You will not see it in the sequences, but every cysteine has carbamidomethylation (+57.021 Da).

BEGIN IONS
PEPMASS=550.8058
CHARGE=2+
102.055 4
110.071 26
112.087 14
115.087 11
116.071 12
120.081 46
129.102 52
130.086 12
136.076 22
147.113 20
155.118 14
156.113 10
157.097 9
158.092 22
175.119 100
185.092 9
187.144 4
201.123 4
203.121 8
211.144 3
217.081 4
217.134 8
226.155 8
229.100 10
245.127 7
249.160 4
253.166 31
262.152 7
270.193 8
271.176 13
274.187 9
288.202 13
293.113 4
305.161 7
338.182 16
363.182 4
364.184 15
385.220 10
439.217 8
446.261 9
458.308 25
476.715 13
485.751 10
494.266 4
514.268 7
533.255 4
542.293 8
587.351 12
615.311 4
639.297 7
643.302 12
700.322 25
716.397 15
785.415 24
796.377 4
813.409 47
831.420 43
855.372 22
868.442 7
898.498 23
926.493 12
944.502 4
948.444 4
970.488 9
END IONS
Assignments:
- y(1), 175.119
- b(7), 813.409
- y(7), 831.420
- b(2)-NH3, 253.166
- y(4), 458.308
- b(6), 700.322
- a(7), 785.415
- a(8), 898.498
- y(1)-NH3, 158.092
- y(6), 716.397
- imm. R-NH3, 112.087
- y(2), 288.202
- y(2)-NH3, 271.176
- b(8), 926.493
- b(5), 643.302
- y(5), 587.351
- b(3), 385.220
- y(8)-NH3^2, 485.751
- y(8)-NH3, 970.488
- parent-NH3^2, 542.293
- b(2), 270.193
- b(4), 514.268
- imm. E, 102.055
- b(7)-NH3, 796.377
- a(5), 615.311
- y(8)^2, 494.266
Rank 1: LRDEEGLIR
ID confidence: firm, 99%
Also possible: none found
PTMs: none
Molecular formula: C46H81N15O16
Error: -1.4 ppm
Matched intensity: 53%
Backbone bonds with an ion: 8 of 8
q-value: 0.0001
Taxon: Neurospora crassa
Observed mass: 1099.597 Da

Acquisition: The biological material was derived from Neurospora crassa. Experimental condition: strain: FGSC 2489; genotype: wild type; medium: Vogel's salts, pre-grown on 2% sucrose; treatment: glucomannodextrins; dose: 2 mM; time: 2 minute. Digestion protease: trypsin. The mass spectrometer used for acquisition was Q Exactive.